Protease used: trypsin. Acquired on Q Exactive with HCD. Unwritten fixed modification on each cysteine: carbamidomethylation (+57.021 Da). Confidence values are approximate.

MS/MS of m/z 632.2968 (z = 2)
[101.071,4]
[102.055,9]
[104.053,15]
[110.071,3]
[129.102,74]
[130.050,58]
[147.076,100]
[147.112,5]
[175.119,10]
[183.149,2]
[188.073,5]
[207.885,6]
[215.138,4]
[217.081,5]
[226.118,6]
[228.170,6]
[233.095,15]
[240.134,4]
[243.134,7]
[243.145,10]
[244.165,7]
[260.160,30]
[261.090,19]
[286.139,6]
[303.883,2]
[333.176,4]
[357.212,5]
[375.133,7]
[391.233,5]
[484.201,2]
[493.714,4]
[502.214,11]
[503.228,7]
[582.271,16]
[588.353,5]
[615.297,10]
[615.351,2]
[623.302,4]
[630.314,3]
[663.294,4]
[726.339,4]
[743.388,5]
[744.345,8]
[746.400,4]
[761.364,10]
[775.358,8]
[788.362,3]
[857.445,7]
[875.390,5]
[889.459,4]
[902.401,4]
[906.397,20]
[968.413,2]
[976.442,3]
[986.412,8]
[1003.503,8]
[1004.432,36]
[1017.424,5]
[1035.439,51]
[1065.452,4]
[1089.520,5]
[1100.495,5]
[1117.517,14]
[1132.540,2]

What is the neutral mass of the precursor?
1262.579 Da, which is the difference m/z − 1.00728 multiplied by 2.

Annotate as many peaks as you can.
[(147.076, "y1 +Q"), (260.160, "y2 +L"), (761.364, "y7"), (889.459, "y8 +K"), (1003.503, "y9 +N"), (1132.540, "y10 +E"), (261.090, "b2 +ME"), (375.133, "b3 +N"), (503.228, "b4 +K"), (788.362, "b7 +PTS"), (875.390, "b8 +S"), (1004.432, "b9 +E"), (1117.517, "b10 +L"), (130.050, "y1-NH3"), (243.134, "y2-NH3"), (744.345, "y7-NH3"), (582.271, "b5-H2O"), (986.412, "b9-H2O"), (493.714, "b9-H2O 2+"), (1100.495, "b10-NH3"), (233.095, "a2"), (976.442, "a9"), (1089.520, "a10"), (217.081, "int(SE)"), (243.145, "int(NK)"), (286.139, "int(PTS)"), (502.214, "int(PTSSE)"), (615.297, "int(PTSSEL)"), (101.071, "imm Q"), (102.055, "imm E"), (104.053, "imm M")]

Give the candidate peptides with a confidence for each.
MENKPTSSELQ - secure

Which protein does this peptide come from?
Peptidyl-glycine alpha-amidating monooxygenase (PAM, P19021), residues 838 to 848.